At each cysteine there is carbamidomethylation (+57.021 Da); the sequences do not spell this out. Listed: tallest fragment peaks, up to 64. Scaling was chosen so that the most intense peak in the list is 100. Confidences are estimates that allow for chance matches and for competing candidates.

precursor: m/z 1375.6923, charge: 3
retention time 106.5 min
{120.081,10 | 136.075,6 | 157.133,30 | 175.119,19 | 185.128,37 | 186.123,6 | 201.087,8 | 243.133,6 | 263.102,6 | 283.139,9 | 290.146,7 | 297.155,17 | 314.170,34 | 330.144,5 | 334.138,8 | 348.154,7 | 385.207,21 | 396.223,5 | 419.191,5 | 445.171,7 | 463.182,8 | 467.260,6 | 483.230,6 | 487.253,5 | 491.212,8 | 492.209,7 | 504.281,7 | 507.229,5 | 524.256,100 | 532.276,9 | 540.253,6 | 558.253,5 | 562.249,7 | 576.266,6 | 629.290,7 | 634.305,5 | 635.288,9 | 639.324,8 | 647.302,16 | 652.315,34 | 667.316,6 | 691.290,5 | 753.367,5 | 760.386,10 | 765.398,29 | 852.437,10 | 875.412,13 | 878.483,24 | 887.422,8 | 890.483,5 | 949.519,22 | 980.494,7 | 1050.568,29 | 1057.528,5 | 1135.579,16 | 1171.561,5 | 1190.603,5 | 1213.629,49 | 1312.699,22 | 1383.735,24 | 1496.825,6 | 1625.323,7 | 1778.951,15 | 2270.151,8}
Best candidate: ALEAFDLDPAQWGVNVQPYSGSPANLAVYTALLQPHDR with an M+1 precursor
Reliability: 90%
Mods: none
Chemical formula: C187H279N49O57
Calculated monoisotopic mass: 4123.0439 Da
Backbone bonds with an ion: 22 of 37
Protein's organism: Homo sapiens
Neutral mass: 4124.055 Da (M+1 peak)
Residues the ladder does not order: A1-L2, P9-Q11, W12-Q17, P18-S22, P23-N25, P35-H36
Interpreted peaks:
120.081	imm(F)
136.075	imm(Y)
157.133	a2
175.119	y1
185.128	b2
201.087	EA internal
243.133	LE internal
263.102	FD internal
283.139	PAN internal
290.146	y2
297.155	PAQ internal
314.170	b3
330.144	EAF-18 internal
334.138	AFD internal
348.154	EAF internal
385.207	b4
396.223	PANL internal
463.182	EAFD internal
467.260	PANLA internal
483.230	PAQW internal
491.212	FDLD internal
492.209	PYSGS internal
504.281	a5
507.229	y4-17
524.256	y4
532.276	b5
540.253	PAQWG internal
629.290	b6-18
634.305	y5-18
635.288	y5-17
639.324	PAQWGV internal
647.302	b6
652.315	y5
760.386	b7
765.398	y6
875.412	b8
878.483	y7
949.519	y8
1050.568	y9
1135.579	y21(2+)
1171.561	b11
1190.603	y22-18(2+)
1213.629	y10
1312.699	y11
1383.735	y12
1496.825	y13
1625.323	y30(2+)
1778.951	y16
2270.151	y21

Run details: Sample species: Homo sapiens. Recorded for this sample: material: Burkitt lymphoma cells; extract: whole proteome; method: Q Exactive LC-MS/MS. The peptides come from proteins digested with trypsin. Which fragmentation method? HCD.